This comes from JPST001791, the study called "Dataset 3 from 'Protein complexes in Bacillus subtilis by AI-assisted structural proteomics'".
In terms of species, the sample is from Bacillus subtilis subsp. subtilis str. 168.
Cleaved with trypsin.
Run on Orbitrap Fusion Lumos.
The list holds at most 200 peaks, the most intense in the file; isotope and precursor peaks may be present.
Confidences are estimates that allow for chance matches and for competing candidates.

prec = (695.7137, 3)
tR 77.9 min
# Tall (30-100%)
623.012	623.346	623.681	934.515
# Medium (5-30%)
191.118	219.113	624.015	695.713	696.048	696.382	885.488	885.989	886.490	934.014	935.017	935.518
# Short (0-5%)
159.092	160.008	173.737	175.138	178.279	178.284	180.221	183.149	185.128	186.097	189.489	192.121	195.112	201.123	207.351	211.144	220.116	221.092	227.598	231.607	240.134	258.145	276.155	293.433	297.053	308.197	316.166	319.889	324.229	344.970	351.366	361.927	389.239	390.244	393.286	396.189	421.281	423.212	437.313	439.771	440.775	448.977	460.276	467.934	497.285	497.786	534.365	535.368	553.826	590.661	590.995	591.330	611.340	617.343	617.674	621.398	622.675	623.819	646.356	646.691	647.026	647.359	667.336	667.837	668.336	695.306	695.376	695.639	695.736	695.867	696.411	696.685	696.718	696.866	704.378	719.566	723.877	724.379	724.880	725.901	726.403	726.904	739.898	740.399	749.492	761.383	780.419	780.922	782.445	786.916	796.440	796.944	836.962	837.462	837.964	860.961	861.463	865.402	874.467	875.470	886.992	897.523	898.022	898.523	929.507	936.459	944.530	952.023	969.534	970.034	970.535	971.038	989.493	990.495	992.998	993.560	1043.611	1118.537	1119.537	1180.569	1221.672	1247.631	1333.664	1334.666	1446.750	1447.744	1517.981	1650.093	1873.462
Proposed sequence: FAPPLIISKEDLDWAIEK (confidence 99%)
Modified residues: none
Formula: C99H153N21O28
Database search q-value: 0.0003
Protein's organism: Bacillus subtilis
Precursor neutral mass: 2084.119 Da
Peaks accounted for:
m/z 623.346: y16(3+) isotope
m/z 623.012: y16(3+)
m/z 623.681: y16(3+) 2nd isotope
m/z 934.515: y16(2+) isotope
m/z 934.014: y16(2+)
m/z 624.015: y16(3+) 3rd isotope
m/z 696.048: p(3+) isotope
m/z 935.017: y16(2+) 2nd isotope
m/z 696.382: p(3+) 2nd isotope
m/z 695.713: p(3+)
m/z 885.989: y15(2+) isotope
m/z 885.488: y15(2+)
m/z 191.118: a2
m/z 219.113: b2
m/z 935.518: y16(2+) 3rd isotope
m/z 886.490: y15(2+) 2nd isotope
m/z 696.718: p(3+) 3rd isotope
m/z 646.356: y5
m/z 590.995: y15(3+) isotope
m/z 590.661: y15(3+)
m/z 780.419: y13(2+)
m/z 1118.537: y9
m/z 761.383: y6
m/z 646.691: y17(3+)
m/z 421.281: internal PPLI
m/z 837.462: y14(2+) isotope
m/z 836.962: y14(2+)
m/z 591.330: y15(3+) 2nd isotope
m/z 989.493: y8
m/z 276.155: y2
m/z 647.359: y5 isotope
m/z 1333.664: y11
m/z 874.467: y7
m/z 970.034: y17(2+) isotope
m/z 1334.666: y11 isotope
m/z 780.922: y13(2+) isotope
m/z 969.534: y17(2+)
m/z 534.365: internal PPLII
m/z 220.116: b2 isotope
m/z 886.992: y15(2+) 3rd isotope
m/z 192.121: a2 isotope
m/z 460.276: y4
m/z 324.229: internal PLI
m/z 308.197: internal PPL
m/z 723.877: y12(2+)
m/z 970.535: y17(2+) 2nd isotope
m/z 211.144: internal PL
m/z 1446.750: y12
m/z 837.964: y14(2+) 2nd isotope
m/z 875.470: y7 isotope
m/z 258.145: y2-18
m/z 1447.744: y12 isotope
m/z 1119.537: y9 isotope
m/z 724.880: y12(2+) 2nd isotope
m/z 389.239: y3
m/z 667.837: y11(2+) isotope
m/z 724.379: y12(2+) isotope
m/z 667.336: y11(2+)
m/z 535.368: internal PPLII isotope
m/z 623.819: y10(2+)
m/z 990.495: y8 isotope
m/z 437.313: internal PLII
m/z 183.149: internal PL-28
m/z 647.026: y17(3+) isotope
m/z 971.038: y17(2+) 3rd isotope
m/z 159.092: W immonium
m/z 621.398: internal PPLIIS
m/z 668.336: y11(2+) 2nd isotope
m/z 316.166: b3
m/z 390.244: y3 isotope
m/z 195.112: internal PP
m/z 185.128: internal AI
m/z 201.123: internal IS